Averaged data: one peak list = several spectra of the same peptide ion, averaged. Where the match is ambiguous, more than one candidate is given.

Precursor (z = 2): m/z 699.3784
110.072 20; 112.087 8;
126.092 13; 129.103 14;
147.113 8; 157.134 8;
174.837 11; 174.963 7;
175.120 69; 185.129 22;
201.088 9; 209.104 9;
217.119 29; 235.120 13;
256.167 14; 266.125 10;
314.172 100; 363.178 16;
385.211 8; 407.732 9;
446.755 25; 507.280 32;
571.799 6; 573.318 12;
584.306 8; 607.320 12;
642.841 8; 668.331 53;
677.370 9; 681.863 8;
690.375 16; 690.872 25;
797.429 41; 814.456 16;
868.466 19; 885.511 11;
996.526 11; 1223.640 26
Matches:
- LAAEQAPTGRVER (confident)
Mods: none
Share of listed intensity explained: 50%
Taxon: Escherichia coli
Residues the ladder does not order: Q5-A6, P7-E12
Explained peaks:
110.072 20 <?>; 112.087 8 <imm(R-NH3)>;
126.092 13 <?>; 129.103 14 <?>;
147.113 8 <?>; 157.134 8 <a2>;
174.837 11 <?>; 174.963 7 <?>;
175.120 69 <y1>; 185.129 22 <b2>;
201.088 9 <int. AE>; 209.104 9 <?>;
217.119 29 <?>; 235.120 13 <?>;
256.167 14 <b3>; 266.125 10 <?>;
314.172 100 <?>; 363.178 16 <?>;
385.211 8 <b4>; 407.732 9 <y7^2>;
446.755 25 <?>; 507.280 32 <y9^2>;
571.799 6 <y10^2>; 573.318 12 <?>;
584.306 8 <b6>; 607.320 12 <y11^2>;
642.841 8 <y12^2>; 668.331 53 <?>;
677.370 9 <?>; 681.863 8 <?>;
690.375 16 <precursor-H2O^2>; 690.872 25 <precursor-NH3^2>;
797.429 41 <y7-NH3>; 814.456 16 <y7>;
868.466 19 <y8-NH3>; 885.511 11 <?>;
996.526 11 <y9-NH3>; 1223.640 26 <b12>

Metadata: Organism(s): Escherichia coli. Precursor fragmentation: HCD.